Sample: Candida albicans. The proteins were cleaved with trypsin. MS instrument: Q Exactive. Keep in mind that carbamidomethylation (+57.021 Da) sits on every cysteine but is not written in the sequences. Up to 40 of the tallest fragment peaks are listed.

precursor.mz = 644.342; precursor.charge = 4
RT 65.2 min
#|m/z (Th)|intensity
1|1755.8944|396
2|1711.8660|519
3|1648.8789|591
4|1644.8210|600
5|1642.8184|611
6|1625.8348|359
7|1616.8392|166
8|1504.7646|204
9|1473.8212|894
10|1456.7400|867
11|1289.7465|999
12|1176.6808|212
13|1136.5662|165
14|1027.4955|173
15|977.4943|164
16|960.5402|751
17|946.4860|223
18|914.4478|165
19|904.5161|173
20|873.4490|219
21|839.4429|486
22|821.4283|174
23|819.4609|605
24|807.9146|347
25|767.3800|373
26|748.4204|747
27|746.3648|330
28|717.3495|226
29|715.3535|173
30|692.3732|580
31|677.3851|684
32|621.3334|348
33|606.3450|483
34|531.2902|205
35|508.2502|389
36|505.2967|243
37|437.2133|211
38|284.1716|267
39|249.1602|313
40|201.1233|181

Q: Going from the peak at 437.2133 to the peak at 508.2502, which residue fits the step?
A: A difference of 71.0369 is observed; it matches alanine (A), residue mass 71.0371.

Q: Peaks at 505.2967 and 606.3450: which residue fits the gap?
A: A residue mass of 101.0477, that of threonine (T), matches the observed gap of 101.0483.

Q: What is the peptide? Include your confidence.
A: AEVHALAFSPNRYWLAAATTSGIK (prob. 99%)

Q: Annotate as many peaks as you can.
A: b4 = 437.2133 | y5 = 505.2967 | b5 = 508.2502 | y6 = 606.3450 | b6 = 621.3334 | y7 = 677.3851 | b7 = 692.3732 | int. PNRYW = 717.3495 | y8 = 748.4204 | y9 = 819.4609 | b8-H2O = 821.4283 | b8 = 839.4429 | b13 = 1456.7400 | b14 = 1642.8184 | y15 = 1648.8789 | b15 = 1755.8944

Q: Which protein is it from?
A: Small ribosomal subunit protein RACK1 (ASC1, P83774), residues 235 to 258.

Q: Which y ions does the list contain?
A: y5, y6, y7, y8, y9 and y15.